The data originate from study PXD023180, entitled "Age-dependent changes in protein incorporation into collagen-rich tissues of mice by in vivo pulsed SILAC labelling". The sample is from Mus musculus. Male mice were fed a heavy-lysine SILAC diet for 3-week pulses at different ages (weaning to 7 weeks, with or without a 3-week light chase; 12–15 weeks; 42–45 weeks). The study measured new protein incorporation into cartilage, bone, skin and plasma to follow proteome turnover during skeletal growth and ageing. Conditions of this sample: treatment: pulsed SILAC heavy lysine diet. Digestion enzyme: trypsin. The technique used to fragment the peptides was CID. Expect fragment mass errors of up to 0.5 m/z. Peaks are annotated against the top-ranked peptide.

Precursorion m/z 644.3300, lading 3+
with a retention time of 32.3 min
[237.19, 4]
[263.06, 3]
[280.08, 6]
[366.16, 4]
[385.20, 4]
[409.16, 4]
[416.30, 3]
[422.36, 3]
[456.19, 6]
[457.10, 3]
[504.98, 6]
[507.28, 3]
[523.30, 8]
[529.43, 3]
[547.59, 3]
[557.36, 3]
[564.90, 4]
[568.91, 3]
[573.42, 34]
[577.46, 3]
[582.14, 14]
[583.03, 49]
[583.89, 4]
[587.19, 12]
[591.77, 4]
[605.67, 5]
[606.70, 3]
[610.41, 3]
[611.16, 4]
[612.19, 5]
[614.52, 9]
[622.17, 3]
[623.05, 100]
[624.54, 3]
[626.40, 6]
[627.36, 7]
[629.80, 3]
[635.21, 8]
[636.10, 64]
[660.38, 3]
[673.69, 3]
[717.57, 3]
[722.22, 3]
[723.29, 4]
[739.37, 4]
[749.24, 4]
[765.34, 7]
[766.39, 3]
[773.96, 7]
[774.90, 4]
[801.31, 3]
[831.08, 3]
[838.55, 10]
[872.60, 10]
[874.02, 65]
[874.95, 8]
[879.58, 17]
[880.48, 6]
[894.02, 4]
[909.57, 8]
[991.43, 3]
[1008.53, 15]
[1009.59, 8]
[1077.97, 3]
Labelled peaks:
591.77 y10^2
660.38 y11^2
717.57 y12^2
773.96 y13^2
838.55 y14^2
874.02 y15^2
909.57 y16^2
385.20 b4
612.19 b6
583.03 y15^3 or y10-H2O^2
Best match: LAAELNHVQEAMEGYKK (low, 50%); LAAELNHAQESMEGYK(+6)K(+6) (very low, 35%)
More than one sequence is compatible with the scan.
Precursor neutral mass: 1929.968 Da